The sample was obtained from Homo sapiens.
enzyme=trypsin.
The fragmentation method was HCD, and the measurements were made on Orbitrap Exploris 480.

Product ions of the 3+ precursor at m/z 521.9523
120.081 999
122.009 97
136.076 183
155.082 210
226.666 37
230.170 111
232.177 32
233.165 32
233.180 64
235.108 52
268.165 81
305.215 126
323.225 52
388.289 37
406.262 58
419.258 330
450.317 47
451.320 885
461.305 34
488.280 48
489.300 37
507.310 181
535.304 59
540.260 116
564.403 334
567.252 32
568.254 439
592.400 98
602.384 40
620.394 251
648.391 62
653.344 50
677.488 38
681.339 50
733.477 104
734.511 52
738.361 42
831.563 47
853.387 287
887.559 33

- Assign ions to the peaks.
  120.081: immonium F
305.215: whole tag
419.258: b_1
451.320: y_1
540.260: a_2
564.403: y_2
568.254: b_2
653.344: a_3
681.339: b_3
738.361: b_4
853.387: b_5

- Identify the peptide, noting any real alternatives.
  1. (+304.21)-NC(+45.99)IGDFLK(+304.21) 0.99

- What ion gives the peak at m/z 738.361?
  The peak at m/z 738.361 is assigned to b_4, which represents the first 4 residues (NCIG), charge 1+.

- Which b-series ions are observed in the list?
  b1, b2, b3, b4 and b5.

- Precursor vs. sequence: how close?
  Since the calculated m/z is 521.9555, the error works out to -6.1 ppm.

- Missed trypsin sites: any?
  Missed sites: 0.